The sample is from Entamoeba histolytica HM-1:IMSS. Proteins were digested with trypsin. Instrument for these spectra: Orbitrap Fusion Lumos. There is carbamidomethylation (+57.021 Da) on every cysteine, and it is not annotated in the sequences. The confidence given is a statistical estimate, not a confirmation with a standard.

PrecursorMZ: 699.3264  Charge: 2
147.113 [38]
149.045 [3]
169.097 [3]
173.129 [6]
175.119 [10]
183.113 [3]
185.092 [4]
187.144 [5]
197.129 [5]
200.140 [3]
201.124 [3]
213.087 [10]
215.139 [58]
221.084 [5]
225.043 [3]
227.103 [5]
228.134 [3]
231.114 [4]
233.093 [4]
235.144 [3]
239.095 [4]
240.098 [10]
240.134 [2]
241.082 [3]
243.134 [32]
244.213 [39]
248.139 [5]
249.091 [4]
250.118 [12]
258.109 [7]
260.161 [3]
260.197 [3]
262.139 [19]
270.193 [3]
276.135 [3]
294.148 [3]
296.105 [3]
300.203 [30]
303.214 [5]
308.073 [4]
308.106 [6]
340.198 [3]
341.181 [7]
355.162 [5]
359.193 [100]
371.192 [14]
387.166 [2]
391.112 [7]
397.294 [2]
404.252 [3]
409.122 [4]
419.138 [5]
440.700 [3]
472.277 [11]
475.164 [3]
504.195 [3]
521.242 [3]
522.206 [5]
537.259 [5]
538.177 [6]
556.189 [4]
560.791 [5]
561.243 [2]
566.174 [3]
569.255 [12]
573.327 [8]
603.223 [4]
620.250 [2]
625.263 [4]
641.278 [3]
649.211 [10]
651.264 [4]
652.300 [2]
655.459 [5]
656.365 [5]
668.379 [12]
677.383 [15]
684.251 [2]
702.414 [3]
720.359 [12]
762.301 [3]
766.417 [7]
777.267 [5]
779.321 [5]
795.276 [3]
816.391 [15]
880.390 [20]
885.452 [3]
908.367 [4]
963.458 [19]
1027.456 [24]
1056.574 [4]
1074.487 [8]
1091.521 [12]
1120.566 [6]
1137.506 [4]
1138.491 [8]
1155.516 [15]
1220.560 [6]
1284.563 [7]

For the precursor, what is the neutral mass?
1396.638 Da, from (m/z − 1.00728) × 2.

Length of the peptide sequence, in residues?
Number of residues: 11.

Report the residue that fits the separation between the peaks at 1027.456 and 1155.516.
The match is glutamine (Q): gap 128.060, residue mass 128.059.

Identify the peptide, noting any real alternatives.
IEQFCM[+15.9949]TLPDK
Probability correct: 99%
Runners-up: -

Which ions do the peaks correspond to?
147.113 is y1, 185.092 is internal PD-28, 213.087 is internal PD, 215.139 is a2, 240.098 is internal EQ-18, 243.134 is b2, 248.139 is internal QF-28, 249.091 is internal M[+15.9949]T, 258.109 is internal EQ, 262.139 is y2, 276.135 is internal QF, 308.073 is internal CM[+15.9949], 308.106 is internal FC, 341.181 is y3-18, 359.193 is y3, 371.192 is b3, 391.112 is internal CM[+15.9949]T-18, 409.122 is internal CM[+15.9949]T, 440.700 is y7^2, 472.277 is y4, 522.206 is internal CM[+15.9949]TL, 556.189 is internal FCM[+15.9949]T, 569.255 is y9-18^2, 573.327 is y5, 656.365 is y6-64, 720.359 is y6, 816.391 is y7-64, 880.390 is y7, 908.367 is b7-18, 963.458 is y8-64, 1027.456 is y8, 1091.521 is y9-64, 1137.506 is y9-18, 1138.491 is y9-17, 1155.516 is y9, 1220.560 is y10-64, 1284.563 is y10

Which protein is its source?
serine--tRNA ligase (EHI_092640, C4LV24), residues 294 to 304; it is shared, with other genes numbering 1.

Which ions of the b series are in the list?
b2 and b3.

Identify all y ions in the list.
y1, y2, y3, y4, y5, y6, y7, y8, y9 and y10.